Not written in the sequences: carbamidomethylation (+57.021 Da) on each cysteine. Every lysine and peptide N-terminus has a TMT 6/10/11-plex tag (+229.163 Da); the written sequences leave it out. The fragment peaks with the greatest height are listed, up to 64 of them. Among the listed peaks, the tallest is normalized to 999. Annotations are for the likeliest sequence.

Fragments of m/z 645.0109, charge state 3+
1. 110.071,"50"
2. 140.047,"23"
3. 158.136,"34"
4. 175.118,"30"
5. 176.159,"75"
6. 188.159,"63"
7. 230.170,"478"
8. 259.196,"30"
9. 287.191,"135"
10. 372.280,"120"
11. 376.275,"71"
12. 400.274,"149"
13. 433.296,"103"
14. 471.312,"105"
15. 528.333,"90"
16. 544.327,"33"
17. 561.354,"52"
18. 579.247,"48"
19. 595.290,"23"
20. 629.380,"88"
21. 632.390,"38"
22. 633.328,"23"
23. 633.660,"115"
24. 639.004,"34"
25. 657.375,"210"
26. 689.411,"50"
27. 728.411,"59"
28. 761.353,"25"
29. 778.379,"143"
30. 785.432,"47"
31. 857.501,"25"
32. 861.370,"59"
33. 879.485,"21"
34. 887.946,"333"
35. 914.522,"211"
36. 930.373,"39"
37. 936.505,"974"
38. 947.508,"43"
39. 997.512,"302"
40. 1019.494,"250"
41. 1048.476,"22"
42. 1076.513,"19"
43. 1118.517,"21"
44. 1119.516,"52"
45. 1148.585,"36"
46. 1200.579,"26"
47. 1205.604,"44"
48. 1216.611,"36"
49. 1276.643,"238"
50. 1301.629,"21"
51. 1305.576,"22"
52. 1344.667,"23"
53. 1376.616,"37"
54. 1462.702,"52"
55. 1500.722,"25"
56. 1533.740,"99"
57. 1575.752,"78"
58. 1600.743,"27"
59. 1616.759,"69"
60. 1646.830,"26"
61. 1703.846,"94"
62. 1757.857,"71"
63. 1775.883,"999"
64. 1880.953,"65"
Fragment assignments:
ion	m/z
y1 +K	376.275
y2 +G	433.296
y3 +Q	561.354
y4 +A	632.390
y5 +G	689.411
y7 +PA	857.501
y8 +G	914.522
y10 +PD(+21.98)	1148.585
y11 +G	1205.604
y12 +A	1276.643
y14 +GE	1462.702
y15 +A	1533.740
y16 +I	1646.830
b1 +G	287.191
b2 +I	400.274
b3 +A	471.312
b4 +G	528.333
b5 +E	657.375
b6 +A	728.411
b7 +G	785.432
b9 +PD(+21.98)	1019.494
b10 +G	1076.513
b13 +PAG	1301.629
b15 +AQ	1500.722
y3-NH3	544.327
a1	259.196
a2	372.280
a5	629.380
precursor-H2O^3	639.004
cleaved tag	230.170
Peptide candidates:
1. GIAGEAGPDGPAGAQGK plus a sodium ion in place of a proton (+21.982 Da), site not determined (prob. 0.90)
From protein: Fibrillar collagen NC1 domain-containing protein (NEMVEDRAFT_v1g240903, A7RV65) | Location: 516-532 | Neutral mass: 1932.011 Da

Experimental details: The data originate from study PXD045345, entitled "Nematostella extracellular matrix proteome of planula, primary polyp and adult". The sample material stems from Nematostella vectensis. The sample: material: decellularized mesoglea (extracellular matrix). Proteins were digested with trypsin. The instrument used was Q Exactive.